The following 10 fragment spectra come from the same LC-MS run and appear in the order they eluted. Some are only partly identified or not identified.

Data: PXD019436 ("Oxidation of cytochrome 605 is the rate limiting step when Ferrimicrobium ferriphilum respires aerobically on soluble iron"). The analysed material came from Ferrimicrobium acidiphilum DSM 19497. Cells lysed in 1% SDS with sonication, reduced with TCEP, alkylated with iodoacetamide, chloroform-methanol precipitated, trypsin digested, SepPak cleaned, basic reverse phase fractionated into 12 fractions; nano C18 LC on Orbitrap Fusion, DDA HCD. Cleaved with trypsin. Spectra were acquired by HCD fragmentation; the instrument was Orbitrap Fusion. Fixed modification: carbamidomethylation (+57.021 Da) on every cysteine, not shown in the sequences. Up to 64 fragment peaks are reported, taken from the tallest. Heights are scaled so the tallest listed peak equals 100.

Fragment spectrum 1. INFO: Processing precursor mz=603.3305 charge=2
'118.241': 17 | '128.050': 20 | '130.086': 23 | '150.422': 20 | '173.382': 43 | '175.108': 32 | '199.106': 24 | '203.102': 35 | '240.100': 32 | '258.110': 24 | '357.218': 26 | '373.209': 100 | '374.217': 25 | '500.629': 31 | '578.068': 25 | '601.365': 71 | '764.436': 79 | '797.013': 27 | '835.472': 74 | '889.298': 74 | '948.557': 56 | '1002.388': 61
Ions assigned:
y5 601.365
y6 +Y 764.436
y7 +A 835.472
y8 +I 948.557
b2 +EQ 258.110
b2-H2O 240.100
Top hit: EQIAYVVVER (prob. 90%)
Mods: none; Molecular formula: C54H88N14O17; Measured neutral mass: 1204.646 Da

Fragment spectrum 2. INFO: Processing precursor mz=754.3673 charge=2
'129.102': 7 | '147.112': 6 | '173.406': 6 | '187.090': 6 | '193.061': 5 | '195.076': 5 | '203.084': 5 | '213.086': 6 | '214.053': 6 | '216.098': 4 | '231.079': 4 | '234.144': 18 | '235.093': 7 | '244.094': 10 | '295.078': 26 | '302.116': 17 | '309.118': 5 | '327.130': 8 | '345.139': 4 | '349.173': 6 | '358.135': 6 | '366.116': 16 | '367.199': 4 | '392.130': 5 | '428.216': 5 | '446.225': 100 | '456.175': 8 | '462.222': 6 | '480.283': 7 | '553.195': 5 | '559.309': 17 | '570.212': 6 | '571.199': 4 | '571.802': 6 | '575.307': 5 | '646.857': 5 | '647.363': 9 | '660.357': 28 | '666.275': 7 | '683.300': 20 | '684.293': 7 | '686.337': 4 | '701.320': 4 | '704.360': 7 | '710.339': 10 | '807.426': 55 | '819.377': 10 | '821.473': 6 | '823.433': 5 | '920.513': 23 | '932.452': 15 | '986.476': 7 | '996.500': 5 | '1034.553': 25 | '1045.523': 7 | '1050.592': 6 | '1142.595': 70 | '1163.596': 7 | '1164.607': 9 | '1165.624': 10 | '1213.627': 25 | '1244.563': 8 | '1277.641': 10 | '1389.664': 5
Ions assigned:
y1 +K 147.112
y2 +S 234.144
y3 +D 349.173
y4 +P 446.225
y5 +L 559.309
y6 +T 660.357
y7 +F 807.426
y8 +L 920.513
y9 +N 1034.553
y10 +E 1163.596
y11 +N 1277.641
b3 +ETN 345.139
y1-H2O 129.102
y4-H2O 428.216
b2-H2O 213.086
b3-H2O 327.130
b4-H2O 456.175
b5-H2O 570.212
b5-NH3 571.199
b6-H2O 683.300
internal TN 216.098
internal NE 244.094
internal NEN 358.135
y10 iso1 1164.607
Top hit: ETNENLFTLPDSK (prob. 99%)
Mods: none; Molecular formula: C65H102N16O25; Measured neutral mass: 1506.720 Da
Looks chimeric with: M(ox)M(ox)APILDEIAEDK, charge 2, m/z 754.35; its peaks: b2 295.078, b3 366.116, y4 462.222, y5 575.307, y7 819.377, y8 932.452, y10 1142.595, y11 1213.627

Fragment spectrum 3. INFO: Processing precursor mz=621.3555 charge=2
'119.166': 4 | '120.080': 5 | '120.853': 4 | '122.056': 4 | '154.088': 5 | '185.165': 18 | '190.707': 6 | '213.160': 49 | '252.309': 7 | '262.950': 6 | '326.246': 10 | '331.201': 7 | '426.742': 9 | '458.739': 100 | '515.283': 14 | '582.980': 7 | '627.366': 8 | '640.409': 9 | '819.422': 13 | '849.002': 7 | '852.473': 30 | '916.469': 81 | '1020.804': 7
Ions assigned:
y9 819.422
y10 +P 916.469
y10^2 458.739
y11^2 +I 515.283
b2 +VL 213.160
b3 +I 326.246
y10-CH4SO 852.473
y10-CH4SO^2 426.742
a2 185.165
Top hit: VLIPGAAGIAGM(ox)R (prob. 90%)
Mods: oxidation on M12; Molecular formula: C54H96N16O15S; Measured neutral mass: 1240.696 Da

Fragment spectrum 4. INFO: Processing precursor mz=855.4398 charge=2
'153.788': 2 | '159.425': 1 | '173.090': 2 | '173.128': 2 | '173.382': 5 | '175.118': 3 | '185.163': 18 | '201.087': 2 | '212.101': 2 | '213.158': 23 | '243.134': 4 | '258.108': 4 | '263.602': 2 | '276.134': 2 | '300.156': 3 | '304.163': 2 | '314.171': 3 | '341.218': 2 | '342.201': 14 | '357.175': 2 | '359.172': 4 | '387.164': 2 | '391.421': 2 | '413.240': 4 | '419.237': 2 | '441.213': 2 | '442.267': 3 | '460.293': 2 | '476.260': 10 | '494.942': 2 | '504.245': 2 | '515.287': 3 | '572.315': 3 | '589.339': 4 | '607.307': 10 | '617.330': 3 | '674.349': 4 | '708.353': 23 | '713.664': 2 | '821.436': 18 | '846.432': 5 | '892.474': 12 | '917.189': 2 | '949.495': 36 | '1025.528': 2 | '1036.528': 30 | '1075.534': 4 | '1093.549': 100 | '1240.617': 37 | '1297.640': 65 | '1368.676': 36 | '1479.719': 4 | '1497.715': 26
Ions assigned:
y1 +R 175.118
y4 +GML 476.260
y5 +M 607.307
y6 +T 708.353
y7 +L 821.436
y8 +A 892.474
y9 +G 949.495
y10 +S 1036.528
y11 +G 1093.549
y12 +F 1240.617
y13 +G 1297.640
y14 +A 1368.676
y15 +E 1497.715
b2 +VL 213.158
b3 +E 342.201
b4 +A 413.240
b6 +GF 617.330
b7 +G 674.349
y11-H2O 1075.534
y15-H2O 1479.719
a2 185.163
p-H2O^2 846.432
internal EA-CO 173.090
internal EA 201.087
internal LE 243.134
internal EAG 258.108
internal AGF 276.134
internal LEA 314.171
Top hit: VLEAGFGSGALTMGMLR (prob. 99%)
Mods: none; Molecular formula: C74H124N20O22S2; Measured neutral mass: 1708.865 Da

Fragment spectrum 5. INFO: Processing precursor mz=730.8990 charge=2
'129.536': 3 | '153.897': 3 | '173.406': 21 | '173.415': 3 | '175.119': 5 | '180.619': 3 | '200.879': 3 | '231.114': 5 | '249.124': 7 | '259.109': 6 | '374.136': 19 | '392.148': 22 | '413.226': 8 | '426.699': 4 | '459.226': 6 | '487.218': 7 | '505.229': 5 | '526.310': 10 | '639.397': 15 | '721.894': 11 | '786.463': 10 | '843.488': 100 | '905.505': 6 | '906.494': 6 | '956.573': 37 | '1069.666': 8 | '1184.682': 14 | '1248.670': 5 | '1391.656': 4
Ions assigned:
y1 +R 175.119
y3 +TH 413.226
y4 +L 526.310
y5 +L 639.397
y6 +F 786.463
y7 +G 843.488
y8 +L 956.573
y9 +L 1069.666
y10 +D 1184.682
b3 +EFD 392.148
b4 +L 505.229
b2-H2O 259.109
b3-H2O 374.136
b4-H2O 487.218
a2 249.124
p-H2O^2 721.894
Top hit: EFDLLGFLLTHR (prob. 99%)
Mods: none; Molecular formula: C69H105N17O18; Measured neutral mass: 1459.783 Da

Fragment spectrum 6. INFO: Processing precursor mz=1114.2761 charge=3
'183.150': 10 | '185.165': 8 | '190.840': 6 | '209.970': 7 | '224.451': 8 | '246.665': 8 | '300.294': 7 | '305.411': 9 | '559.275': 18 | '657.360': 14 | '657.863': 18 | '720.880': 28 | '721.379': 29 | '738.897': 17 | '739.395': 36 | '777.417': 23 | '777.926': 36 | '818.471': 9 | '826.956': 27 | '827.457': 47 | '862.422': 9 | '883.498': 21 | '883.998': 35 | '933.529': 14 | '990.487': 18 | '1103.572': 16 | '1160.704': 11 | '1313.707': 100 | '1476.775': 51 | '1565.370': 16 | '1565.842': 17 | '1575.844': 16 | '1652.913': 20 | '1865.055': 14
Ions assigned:
y8 862.422
y9 +Q 990.487
y10 +L 1103.572
y12 +PI 1313.707
y12^2 657.360
y13 +Y 1476.775
y13^2 738.897
y14 +V 1575.844
b15 1652.913
b15^2 826.956
b16^2 +L 883.498
b17 +V 1865.055
a2 185.165
y12^2 iso1 657.863
b15^2 iso1 827.457
b16^2 iso1 883.998
Top hit: IVPILQGRPSVFETDLVYPILQEAESLTGR (prob. 90%)
Mods: none; Molecular formula: C152H246N38O46; Measured neutral mass: 3339.806 Da

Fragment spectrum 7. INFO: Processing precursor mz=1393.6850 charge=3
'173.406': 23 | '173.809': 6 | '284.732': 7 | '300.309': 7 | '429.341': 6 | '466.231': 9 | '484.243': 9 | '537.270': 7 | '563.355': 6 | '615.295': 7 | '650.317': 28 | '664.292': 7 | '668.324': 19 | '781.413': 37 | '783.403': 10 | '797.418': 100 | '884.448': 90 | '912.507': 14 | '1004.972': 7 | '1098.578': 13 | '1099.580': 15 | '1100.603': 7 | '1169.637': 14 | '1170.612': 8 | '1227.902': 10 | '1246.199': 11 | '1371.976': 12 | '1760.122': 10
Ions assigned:
y7 797.418
y8 +S 884.448
y10 +TL 1098.578
y11 +A 1169.637
b5 484.243
b9 912.507
b5-H2O 466.231
b7-H2O 668.324
b8-H2O 781.413
internal PPNDL 537.270
y10 iso1 1099.580
Top hit: (pyro)-QLSTATTILQQDEAYCTLAVNSDLYNLATLSPPNDLNK (prob. 60%)
Measured neutral mass: 4178.033 Da

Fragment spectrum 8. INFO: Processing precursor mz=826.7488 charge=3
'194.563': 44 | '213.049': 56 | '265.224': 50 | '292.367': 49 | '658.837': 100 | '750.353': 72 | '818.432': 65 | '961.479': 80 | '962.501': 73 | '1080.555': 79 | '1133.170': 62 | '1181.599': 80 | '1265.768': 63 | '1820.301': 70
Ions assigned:
y6 750.353
y8 +VI 962.501
b10 961.479
b14^2 658.837
Top hit: (pyro)-QSGHPTSIGLLGNAAEVIEEMVSR (prob. 60%)
Measured neutral mass: 2477.225 Da

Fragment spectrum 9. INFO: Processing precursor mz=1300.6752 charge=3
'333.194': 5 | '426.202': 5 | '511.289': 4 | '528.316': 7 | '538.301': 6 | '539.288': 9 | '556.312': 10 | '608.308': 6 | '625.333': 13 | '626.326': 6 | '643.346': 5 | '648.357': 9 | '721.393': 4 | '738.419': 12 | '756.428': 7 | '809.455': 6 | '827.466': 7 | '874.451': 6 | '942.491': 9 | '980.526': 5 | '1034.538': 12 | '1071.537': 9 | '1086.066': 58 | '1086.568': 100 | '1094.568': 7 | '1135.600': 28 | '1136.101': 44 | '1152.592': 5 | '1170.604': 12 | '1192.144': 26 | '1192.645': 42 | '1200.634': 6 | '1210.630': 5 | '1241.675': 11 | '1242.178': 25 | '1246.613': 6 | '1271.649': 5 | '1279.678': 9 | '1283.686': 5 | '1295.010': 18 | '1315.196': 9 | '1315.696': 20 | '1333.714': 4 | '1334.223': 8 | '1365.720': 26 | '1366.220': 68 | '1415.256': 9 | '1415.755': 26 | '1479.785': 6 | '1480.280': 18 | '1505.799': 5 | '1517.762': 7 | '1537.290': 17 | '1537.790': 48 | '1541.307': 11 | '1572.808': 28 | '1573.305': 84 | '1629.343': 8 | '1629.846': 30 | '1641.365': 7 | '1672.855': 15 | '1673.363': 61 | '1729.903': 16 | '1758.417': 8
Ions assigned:
y2 +WK 333.194
y5 +LAM 648.357
y9 1034.538
y11 +PD 1246.613
y20^2 1086.066
y21^2 +V 1135.600
y22^2 +I 1192.144
y23^2 +V 1241.675
y24^2 +M(ox) 1315.196
y25^2 +T 1365.720
y26^2 +V 1415.256
y27^2 +E 1479.785
y28^2 +D 1537.290
y29^2 +A 1572.808
y30^2 +I 1629.343
y31^2 +S 1672.855
b6 556.312
b7 +S 643.346
b8 +I 756.428
b9 +A 827.466
b10 +D 942.491
b11 +E 1071.537
b12 +V 1170.604
b13 +T 1271.649
b15 +M(ox)V 1517.762
b17 +IV 1729.903
y25-CH4SO^2 1333.714
b5-NH3 426.202
b6-H2O 538.301
b6-NH3 539.288
b7-H2O 625.333
b8-H2O 738.419
b9-H2O 809.455
b12-H2O 1152.592
a6 528.316
p-NH3^3 1295.010
y20^2 iso1 1086.568
y21^2 iso1 1136.101
y22^2 iso1 1192.645
y23^2 iso1 1242.178
y24^2 iso1 1315.696
y25-CH4SO^2 iso1 1334.223
y25^2 iso1 1366.220
y26^2 iso1 1415.755
y27^2 iso1 1480.280
y28^2 iso1 1537.790
y29^2 iso1 1573.305
Top hit: TGINGLSIADEVTM(ox)VIVPDLVTAATRPDGTIDLAMWK (prob. 90%)
Mods: oxidation on M14; Molecular formula: C171H283N43O56S2; Measured neutral mass: 3899.004 Da

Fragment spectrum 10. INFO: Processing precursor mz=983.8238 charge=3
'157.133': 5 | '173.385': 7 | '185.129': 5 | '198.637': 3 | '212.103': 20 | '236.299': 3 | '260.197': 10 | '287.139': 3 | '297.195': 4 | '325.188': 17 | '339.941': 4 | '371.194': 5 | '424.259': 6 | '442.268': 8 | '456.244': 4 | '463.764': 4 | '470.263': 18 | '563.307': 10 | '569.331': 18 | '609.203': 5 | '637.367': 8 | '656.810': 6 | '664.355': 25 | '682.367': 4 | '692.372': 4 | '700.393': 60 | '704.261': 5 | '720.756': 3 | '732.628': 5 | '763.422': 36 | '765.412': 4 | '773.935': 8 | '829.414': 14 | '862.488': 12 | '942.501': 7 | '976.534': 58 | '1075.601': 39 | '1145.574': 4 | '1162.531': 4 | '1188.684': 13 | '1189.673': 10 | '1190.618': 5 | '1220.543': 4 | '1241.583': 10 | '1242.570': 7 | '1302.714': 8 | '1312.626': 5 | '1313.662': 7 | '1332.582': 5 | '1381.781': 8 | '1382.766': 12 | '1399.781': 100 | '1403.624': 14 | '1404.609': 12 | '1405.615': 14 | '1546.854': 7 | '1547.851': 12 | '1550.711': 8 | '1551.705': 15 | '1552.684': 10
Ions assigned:
y2 +LK 260.197
y5 +TSD 563.307
y6 +T 664.355
y7 +V 763.422
y8 +V 862.488
y9 +N 976.534
y10 +V 1075.601
y11 +L 1188.684
y12 +N 1302.714
y13 +P 1399.781
y13^2 700.393
y14 +F 1546.854
y14^2 773.935
b2 +AL 185.129
b4 +EG 371.194
b5 +V 470.263
b6 +V 569.331
b8 +ME 829.414
b9 +L 942.501
b12 +DDC 1332.582
b13 +A 1403.624
b14 +F 1550.711
y13-H2O 1381.781
y13-NH3 1382.766
y14-NH3^2 765.412
b7-H2O 682.367
a2 157.133
a5 442.268
internal PN 212.103
internal PNL 325.188
internal PNLV 424.259
internal PNLVNV 637.367
y14 iso1 1547.851
b14 iso1 1551.705
Top hit: ALEGVVMELDDCAFPNLVNVVTTSDLK (prob. 99%)
Mods: only the fixed ones; Molecular formula: C128H209N31O44S2; Measured neutral mass: 2948.450 Da